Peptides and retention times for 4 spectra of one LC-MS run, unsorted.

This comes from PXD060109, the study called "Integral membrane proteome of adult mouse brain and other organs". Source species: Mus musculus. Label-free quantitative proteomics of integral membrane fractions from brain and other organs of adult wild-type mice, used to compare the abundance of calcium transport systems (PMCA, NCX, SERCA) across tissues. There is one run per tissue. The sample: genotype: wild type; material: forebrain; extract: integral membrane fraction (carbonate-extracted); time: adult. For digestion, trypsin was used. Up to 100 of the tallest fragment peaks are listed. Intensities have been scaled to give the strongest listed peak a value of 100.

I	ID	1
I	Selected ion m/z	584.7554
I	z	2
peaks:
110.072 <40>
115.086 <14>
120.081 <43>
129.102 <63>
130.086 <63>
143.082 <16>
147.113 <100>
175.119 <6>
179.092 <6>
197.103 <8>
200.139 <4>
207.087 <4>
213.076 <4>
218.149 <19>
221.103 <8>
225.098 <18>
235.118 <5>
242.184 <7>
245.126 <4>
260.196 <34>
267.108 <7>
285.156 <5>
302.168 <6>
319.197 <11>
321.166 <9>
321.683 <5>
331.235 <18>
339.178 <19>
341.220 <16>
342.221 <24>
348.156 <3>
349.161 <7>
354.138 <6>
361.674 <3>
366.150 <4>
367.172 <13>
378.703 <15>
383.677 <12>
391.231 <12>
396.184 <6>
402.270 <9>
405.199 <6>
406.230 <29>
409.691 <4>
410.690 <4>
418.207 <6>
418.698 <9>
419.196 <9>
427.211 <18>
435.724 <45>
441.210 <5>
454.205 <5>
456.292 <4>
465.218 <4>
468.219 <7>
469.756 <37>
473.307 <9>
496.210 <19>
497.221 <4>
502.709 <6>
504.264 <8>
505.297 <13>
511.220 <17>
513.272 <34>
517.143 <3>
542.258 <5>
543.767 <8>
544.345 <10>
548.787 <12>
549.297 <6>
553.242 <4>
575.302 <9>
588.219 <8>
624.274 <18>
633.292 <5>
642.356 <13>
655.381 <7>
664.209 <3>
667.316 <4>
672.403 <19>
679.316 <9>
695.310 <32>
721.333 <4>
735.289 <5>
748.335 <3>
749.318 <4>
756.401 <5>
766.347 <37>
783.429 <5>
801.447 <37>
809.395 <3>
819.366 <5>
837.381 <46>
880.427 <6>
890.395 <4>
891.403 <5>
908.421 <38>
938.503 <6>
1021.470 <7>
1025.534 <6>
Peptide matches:
1) FC[+47.9847]NNHVSTAK, very likely, 90%
Ion assignments: H immonium (110.072), F immonium (120.081), y1-H2O (129.102), y1-NH3 (130.086), y1 (147.113), y2-H2O (200.139), y2 (218.149), y3-NH3 (302.168), y3 (319.197), y6(2+) (321.683), internal NNH (366.150), y7(2+) (378.703), y4 (406.230), y8-NH3(2+) (427.211), y8(2+) (435.724), internal NNHV (465.218), y9-NH3(2+) (502.709), y5 (505.297), y9(2+) (511.220), internal C[+47.9847]NNH (517.143), y6 (642.356), b5 (664.209), y7 (756.401)
Retention time: 25.5 min

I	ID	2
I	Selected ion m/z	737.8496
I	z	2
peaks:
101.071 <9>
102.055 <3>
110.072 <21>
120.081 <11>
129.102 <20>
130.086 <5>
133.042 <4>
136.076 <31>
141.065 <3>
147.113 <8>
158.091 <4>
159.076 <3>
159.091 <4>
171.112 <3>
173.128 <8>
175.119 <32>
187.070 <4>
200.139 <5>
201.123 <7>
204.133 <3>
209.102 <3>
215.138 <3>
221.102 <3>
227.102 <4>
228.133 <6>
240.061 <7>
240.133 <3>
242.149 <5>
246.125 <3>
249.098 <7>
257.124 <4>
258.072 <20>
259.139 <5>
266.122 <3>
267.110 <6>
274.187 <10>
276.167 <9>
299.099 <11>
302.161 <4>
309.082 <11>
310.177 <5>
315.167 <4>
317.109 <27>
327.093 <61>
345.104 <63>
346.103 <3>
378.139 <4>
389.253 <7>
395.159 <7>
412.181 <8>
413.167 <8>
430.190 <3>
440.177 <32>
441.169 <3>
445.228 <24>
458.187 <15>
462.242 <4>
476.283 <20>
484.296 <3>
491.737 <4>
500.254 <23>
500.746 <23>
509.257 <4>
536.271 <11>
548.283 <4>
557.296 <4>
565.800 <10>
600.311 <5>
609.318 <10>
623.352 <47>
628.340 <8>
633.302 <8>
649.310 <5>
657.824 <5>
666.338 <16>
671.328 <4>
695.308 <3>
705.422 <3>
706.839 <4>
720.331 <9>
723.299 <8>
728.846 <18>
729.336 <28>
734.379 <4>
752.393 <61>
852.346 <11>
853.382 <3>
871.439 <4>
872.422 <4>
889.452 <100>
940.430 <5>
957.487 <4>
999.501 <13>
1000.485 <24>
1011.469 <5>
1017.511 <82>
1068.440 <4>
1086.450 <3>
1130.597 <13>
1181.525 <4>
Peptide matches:
1) [+27.9949]-DNSIQHEFSLTR, very likely, 90%
Ion assignments: Q immonium (101.071), E immonium (102.055), H immonium (110.072), F immonium (120.081), y1-NH3 (158.091), internal SI-CO (173.128), y1 (175.119), internal SI (201.123), internal LT (215.138), b2-H2O (240.061), internal IQ (242.149), internal HE-H2O (249.098), b2 (258.072), y2-NH3 (259.139), internal QH (266.122), internal HE (267.110), y2 (276.167), internal NSI (315.167), a3 (317.109), b3-H2O (327.093), b3 (345.104), y3 (389.253), a4 (430.190), b4-H2O (440.177), y7(2+) (445.228), b4 (458.187), y4 (476.283), y8-H2O(2+) (500.254), y8-NH3(2+) (500.746), y8(2+) (509.257), y9(2+) (565.800), y10-H2O(2+) (600.311), y10(2+) (609.318), y5 (623.352), y11-NH3(2+) (657.824), y11(2+) (666.338), a6 (695.308), b6 (723.299), precursor-H2O(2+) (728.846), precursor-NH3(2+) (729.336), y6-H2O (734.379), y6 (752.393), b7 (852.346), y7-H2O (871.439), y7-NH3 (872.422), y7 (889.452), y8-H2O (999.501), y8-NH3 (1000.485), y8 (1017.511), b9-H2O (1068.440), b9 (1086.450), y9 (1130.597), b10-H2O (1181.525)
Retention time: 91.3 min

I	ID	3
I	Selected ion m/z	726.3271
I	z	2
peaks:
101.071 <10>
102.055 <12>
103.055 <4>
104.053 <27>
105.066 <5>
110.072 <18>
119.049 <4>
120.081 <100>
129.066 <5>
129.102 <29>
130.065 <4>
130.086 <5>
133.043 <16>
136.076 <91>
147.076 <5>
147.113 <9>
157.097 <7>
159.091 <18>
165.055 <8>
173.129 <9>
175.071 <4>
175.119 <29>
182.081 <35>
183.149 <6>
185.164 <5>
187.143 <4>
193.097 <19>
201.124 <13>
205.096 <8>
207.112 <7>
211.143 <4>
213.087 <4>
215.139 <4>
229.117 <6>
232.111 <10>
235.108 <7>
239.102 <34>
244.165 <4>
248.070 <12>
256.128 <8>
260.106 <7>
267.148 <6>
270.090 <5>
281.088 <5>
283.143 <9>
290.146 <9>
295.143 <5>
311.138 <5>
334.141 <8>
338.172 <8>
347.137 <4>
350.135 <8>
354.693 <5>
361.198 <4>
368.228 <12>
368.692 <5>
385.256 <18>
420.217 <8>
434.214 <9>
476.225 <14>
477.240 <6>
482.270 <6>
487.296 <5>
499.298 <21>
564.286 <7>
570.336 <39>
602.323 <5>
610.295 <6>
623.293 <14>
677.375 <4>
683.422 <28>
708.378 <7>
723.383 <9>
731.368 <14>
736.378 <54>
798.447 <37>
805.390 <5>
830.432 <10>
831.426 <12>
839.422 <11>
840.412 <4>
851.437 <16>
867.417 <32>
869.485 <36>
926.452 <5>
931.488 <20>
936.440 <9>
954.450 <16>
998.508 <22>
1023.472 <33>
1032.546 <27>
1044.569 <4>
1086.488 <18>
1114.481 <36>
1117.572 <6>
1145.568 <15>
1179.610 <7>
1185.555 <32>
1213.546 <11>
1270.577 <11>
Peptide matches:
1) GRFDFLMSC[+57.0215]VGY, near certain, 99%
Ion assignments: M immonium (104.053), F immonium (120.081), C(cam) immonium (133.043), Y immonium (136.076), y1 (182.081), y2 (239.102), y3 (338.172), internal SC[+57.0215]V (347.137), b3 (361.198), b6(2+) (368.692), b7(2+) (434.214), b4 (476.225), b5 (623.293), a6 (708.378), b6 (736.378), a7 (839.422), b7 (867.417), a8 (926.452), b8-H2O (936.440), b8 (954.450), a9 (1086.488), b9 (1114.481), a10 (1185.555), b10 (1213.546), b11 (1270.577)
Retention time: 129.3 min

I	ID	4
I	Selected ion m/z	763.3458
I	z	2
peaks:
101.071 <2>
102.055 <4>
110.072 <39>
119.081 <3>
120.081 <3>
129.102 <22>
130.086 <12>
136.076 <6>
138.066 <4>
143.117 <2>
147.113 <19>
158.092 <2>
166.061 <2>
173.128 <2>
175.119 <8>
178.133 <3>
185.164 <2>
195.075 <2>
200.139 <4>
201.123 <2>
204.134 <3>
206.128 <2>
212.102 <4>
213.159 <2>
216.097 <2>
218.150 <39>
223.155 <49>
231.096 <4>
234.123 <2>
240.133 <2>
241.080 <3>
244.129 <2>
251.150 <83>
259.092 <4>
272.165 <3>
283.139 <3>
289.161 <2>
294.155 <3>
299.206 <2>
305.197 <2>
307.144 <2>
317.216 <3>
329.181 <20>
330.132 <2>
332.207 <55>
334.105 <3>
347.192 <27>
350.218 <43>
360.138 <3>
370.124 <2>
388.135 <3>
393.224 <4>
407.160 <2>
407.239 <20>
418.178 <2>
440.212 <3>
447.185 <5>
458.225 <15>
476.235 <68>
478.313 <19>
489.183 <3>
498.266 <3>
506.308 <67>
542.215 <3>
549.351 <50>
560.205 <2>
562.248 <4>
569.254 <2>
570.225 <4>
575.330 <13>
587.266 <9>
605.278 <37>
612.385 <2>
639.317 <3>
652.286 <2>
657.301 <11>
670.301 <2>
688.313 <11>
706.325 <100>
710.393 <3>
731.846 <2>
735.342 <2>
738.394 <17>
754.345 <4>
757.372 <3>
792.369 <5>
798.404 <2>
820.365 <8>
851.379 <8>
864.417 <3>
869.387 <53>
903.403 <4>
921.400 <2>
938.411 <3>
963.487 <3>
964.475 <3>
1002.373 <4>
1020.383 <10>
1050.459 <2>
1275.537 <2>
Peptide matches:
1) HLVGVC[+47.9847]YTEEEAK, very likely, 90%
Ion assignments: E immonium (102.055), H immonium (110.072), y1-H2O (129.102), y1-NH3 (130.086), Y immonium (136.076), y1 (147.113), internal LV-CO (185.164), y2-H2O (200.139), y2-NH3 (201.123), internal LV (213.159), y2 (218.150), a2 (223.155), internal TE (231.096), internal EE-H2O (241.080), b2 (251.150), internal EE (259.092), y3-H2O (329.181), internal EEA (330.132), b3-H2O (332.207), y3 (347.192), b3 (350.218), internal TEE (360.138), internal EEE-H2O (370.124), internal EEE (388.135), internal VGVC[+47.9847] (407.160), b4 (407.239), y4-H2O (458.225), y4 (476.235), a5 (478.313), internal TEEE (489.183), b5 (506.308), y5-H2O (587.266), y5 (605.278), b6 (657.301), y6-H2O (688.313), y6 (706.325), precursor-H2O(2+) (754.345), a7 (792.369), b7 (820.365), y7-H2O (851.379), y7 (869.387), b8-H2O (903.403), y8-H2O (1002.373), y8 (1020.383), b9 (1050.459), y11 (1275.537)
Retention time: 67.2 min